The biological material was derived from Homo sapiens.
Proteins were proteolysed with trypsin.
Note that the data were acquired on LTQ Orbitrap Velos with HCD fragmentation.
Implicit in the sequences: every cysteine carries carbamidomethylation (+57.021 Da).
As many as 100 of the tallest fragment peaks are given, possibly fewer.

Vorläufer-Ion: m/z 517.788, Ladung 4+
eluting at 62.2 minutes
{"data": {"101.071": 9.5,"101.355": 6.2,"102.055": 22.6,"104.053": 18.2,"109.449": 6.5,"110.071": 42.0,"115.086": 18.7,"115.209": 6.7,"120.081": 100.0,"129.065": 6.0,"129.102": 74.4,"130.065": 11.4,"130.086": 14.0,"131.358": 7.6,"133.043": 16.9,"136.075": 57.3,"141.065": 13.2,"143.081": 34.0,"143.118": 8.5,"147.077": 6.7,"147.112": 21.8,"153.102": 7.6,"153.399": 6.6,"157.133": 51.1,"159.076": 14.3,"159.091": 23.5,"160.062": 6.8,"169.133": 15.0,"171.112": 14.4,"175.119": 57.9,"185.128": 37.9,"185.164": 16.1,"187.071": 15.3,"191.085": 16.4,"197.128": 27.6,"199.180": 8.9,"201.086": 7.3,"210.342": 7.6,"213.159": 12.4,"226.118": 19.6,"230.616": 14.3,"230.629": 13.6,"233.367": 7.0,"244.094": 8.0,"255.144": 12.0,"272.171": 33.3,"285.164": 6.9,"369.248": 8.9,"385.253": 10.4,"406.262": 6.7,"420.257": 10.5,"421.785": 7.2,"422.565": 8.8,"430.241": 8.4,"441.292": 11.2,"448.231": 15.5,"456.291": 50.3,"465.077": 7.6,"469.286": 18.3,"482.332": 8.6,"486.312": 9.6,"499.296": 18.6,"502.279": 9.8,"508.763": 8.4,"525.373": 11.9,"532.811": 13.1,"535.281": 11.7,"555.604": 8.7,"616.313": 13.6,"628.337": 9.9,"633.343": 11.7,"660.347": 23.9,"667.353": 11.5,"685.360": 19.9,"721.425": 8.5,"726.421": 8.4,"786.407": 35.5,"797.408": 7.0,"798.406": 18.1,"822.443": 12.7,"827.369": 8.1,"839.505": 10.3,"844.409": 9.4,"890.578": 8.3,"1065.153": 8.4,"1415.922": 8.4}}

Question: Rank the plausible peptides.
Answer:
  RQAIKELPQFATGENLPR (99%)

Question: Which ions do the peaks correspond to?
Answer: {"y1": 175.119, "y2": 272.171, "y3": 385.253, "y4": 499.296, "y5": 628.337, "y6": 685.360, "y7": 786.407, "b2": 285.164, "b4": 469.286, "b6": 726.421, "b7": 839.505, "b7++": 420.257, "b9++": 532.811, "y2-NH3": 255.144, "y6-H2O": 667.353, "a4": 441.292, "immonium Q": 101.071, "immonium E": 102.055, "immonium F": 120.081}

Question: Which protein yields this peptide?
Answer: Apoptosis inhibitor 5 (API5, Q9BZZ5), residues 80 to 97.

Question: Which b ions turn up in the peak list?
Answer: b2, b4, b6, b7 and b9.

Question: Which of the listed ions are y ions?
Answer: y1, y2, y3, y4, y5, y6 and y7.